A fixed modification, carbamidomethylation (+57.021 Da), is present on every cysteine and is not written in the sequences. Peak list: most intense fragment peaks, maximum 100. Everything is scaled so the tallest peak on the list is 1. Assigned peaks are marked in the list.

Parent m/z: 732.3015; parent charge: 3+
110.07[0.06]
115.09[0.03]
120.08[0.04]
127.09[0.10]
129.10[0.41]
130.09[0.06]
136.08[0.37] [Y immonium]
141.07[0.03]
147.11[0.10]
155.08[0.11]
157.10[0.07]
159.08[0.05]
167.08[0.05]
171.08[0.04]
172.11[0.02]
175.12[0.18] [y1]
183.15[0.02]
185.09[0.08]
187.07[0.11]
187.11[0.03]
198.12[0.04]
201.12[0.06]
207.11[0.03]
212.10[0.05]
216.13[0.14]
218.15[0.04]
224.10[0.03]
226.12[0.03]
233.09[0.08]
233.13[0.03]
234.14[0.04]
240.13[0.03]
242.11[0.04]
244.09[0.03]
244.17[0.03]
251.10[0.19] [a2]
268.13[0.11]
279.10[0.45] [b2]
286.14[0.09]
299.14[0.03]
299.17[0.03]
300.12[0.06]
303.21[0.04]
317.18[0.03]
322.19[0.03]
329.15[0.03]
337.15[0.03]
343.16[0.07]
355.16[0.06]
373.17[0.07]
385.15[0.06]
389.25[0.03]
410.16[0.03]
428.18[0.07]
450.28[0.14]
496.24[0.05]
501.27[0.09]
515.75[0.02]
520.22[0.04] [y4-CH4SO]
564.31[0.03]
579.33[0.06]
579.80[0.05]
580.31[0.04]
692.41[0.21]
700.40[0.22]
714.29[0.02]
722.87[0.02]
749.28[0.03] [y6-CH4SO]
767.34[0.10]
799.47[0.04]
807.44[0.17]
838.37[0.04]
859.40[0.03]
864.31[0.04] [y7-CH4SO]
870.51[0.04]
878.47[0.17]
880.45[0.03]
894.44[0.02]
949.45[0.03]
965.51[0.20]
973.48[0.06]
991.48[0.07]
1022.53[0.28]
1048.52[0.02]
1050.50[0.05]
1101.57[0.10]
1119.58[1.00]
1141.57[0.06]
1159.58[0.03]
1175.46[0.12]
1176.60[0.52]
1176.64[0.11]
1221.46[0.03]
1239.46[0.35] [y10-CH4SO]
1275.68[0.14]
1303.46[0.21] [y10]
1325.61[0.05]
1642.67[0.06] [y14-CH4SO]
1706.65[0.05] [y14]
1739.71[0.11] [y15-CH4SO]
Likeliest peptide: YDLPSTSKPYDDNDM[+15.9949]M[+15.9949]DR
Chance of being right: 60%
Other candidates: anything else (confidence 40%)
Observed mass: 2193.883 Da

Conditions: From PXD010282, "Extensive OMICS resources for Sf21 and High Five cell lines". Species listed for the study: Spodoptera frugiperda and Trichoplusia ni. Experimental condition: strain: Sf21; material: cells; extract: tryptic peptides, high pH reversed-phase prefractionated; method: MaxQuant Andromeda peak list, HCD FTMS. Enzymatic digestion was performed using trypsin. The peak lists were processed by MaxQuant, which moves fragments of known charge to their 1+ m/z.